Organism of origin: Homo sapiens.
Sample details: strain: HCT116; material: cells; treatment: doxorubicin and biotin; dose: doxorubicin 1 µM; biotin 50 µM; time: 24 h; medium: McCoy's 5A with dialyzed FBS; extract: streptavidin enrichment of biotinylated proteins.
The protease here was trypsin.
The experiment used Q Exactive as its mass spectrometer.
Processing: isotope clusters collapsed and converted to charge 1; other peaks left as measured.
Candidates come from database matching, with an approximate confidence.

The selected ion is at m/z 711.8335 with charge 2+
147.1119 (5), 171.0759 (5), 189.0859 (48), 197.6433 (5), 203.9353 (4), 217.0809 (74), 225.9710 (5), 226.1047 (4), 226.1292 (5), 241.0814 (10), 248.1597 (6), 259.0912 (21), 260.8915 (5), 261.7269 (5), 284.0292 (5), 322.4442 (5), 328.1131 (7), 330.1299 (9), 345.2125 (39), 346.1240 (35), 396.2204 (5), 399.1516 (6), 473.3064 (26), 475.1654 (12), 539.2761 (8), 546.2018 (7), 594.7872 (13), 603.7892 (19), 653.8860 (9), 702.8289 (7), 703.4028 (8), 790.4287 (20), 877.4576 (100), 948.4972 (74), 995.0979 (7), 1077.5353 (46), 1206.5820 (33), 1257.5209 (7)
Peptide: SEEEASSTEKPTK
Confidence in the match: very strong
Mods: none
Molecular formula: C57H95N15O27
Monoisotopic mass: 1421.6522 Da
Precursor error: +0.2 ppm
Bond coverage: 10 of 12
Protein match: Nucleolar protein 12 (NOL12, Q9UGY1)
Position in protein: 134-146
Taxon: Homo sapiens
Observed mass: 1421.652 Da
Fragment annotation: 147.1119 is y1 | 189.0859 is a2 | 217.0809 is b2 | 241.0814 is int EE-H2O | 248.1597 is y2 | 259.0912 is int EE | 328.1131 is b3-H2O | 330.1299 is int EEA | 345.2125 is y3 | 346.1240 is b3 | 473.3064 is y4 | 475.1654 is b4 | 539.2761 is y10^2 | 546.2018 is b5 | 594.7872 is y11-H2O^2 | 603.7892 is y11^2 | 702.8289 is parent-H2O^2 | 703.4028 is y6 | 790.4287 is y7 | 877.4576 is y8 | 948.4972 is y9 | 1077.5353 is y10 | 1206.5820 is y11